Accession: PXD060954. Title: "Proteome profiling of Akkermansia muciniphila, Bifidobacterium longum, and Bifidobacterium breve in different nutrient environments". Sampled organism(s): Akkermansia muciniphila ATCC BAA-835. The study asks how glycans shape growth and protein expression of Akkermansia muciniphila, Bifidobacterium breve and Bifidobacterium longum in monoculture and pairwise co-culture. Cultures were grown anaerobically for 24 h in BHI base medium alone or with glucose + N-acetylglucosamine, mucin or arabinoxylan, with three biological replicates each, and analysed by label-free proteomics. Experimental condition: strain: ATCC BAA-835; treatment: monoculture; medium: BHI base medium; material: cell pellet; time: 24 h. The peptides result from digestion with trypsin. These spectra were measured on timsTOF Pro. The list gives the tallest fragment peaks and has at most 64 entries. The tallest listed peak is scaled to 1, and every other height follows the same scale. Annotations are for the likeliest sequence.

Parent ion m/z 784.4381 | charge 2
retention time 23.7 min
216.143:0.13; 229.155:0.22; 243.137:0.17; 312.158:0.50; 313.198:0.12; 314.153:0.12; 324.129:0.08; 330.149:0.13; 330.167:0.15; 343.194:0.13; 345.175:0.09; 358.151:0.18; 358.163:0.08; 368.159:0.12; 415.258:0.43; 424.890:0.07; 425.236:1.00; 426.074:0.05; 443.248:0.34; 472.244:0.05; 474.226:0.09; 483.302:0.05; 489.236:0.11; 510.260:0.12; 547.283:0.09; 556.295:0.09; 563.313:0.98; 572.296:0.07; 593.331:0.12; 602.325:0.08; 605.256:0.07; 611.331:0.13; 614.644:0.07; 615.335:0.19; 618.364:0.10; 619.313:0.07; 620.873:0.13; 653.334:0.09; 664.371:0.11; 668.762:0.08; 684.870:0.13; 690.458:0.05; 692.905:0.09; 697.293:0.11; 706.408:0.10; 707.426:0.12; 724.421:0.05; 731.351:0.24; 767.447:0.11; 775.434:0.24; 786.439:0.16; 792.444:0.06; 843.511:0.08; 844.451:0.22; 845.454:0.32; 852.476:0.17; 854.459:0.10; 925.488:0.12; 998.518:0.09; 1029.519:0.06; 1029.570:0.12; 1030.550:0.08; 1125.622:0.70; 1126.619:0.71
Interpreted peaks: 489.236 [y4], 602.325 [y5], 844.451 [y7], 1125.622 [y10], 563.313 [y10++], 243.137 [b2], 330.167 [b3], 443.248 [b4], 611.331 [b6], 724.421 [b7], 312.158 [b3-H2O], 425.236 [b4-H2O], 593.331 [b6-H2O], 706.408 [b7-H2O], 775.434 [prec-H2O++], 1126.619 [y10 isotope]
Candidates:
  IESIPALLELENAR (confidence 99%)
Theoretical neutral mass: 1566.8617 Da | Error: -0.0 ppm | Backbone bonds with an ion: 7 of 13 | Protein's organism: Akkermansia muciniphila | Precursor neutral mass: 1566.862 Da